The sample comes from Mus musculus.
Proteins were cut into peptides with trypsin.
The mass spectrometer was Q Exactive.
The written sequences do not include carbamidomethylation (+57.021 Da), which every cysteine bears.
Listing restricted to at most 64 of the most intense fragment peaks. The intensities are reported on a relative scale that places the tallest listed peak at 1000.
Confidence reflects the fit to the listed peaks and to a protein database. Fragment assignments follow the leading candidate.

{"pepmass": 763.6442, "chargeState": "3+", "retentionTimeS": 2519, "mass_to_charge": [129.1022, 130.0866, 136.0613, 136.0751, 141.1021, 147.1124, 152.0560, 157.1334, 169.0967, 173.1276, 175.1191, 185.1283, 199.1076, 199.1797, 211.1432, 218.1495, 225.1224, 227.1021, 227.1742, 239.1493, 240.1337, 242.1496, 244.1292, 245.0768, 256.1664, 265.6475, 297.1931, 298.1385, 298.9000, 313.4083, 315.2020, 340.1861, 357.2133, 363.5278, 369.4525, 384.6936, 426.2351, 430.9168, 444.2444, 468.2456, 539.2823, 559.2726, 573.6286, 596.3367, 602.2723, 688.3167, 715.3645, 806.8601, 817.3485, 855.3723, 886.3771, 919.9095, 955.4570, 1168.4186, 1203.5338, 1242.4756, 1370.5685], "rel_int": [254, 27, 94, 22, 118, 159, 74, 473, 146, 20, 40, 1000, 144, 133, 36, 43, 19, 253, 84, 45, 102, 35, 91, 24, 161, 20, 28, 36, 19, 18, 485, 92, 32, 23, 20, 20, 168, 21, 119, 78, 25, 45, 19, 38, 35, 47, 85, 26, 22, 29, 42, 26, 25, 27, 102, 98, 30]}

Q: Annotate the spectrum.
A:
147.1124 y1
218.1495 y2
315.2020 y3
444.2444 y4
559.2726 y5
688.3167 y6
817.3485 y7
185.1283 b2
256.1664 b3
129.1022 y1-H2O
130.0866 y1-NH3
297.1931 y3-H2O
426.2351 y4-H2O
886.3771 y8-H3PO4
157.1334 a2
141.1021 int. AP-CO
169.0967 int. AP
199.1076 int. PE-CO
227.1021 int. PE
240.1337 int. AAP
242.1496 int. LQ
245.0768 int. ED
298.1385 int. APE
340.1861 int. PEL
468.2456 int. PELQ
596.3367 int. PELQK

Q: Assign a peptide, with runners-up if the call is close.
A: IAAPELQKGDS(ph)DS(ph)EEDEPAK, probability 0.99

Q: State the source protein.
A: Papillary Renal Cell carcinoma (Translocation-associated) (Prcc, Q9EQC8), residues 147 to 166.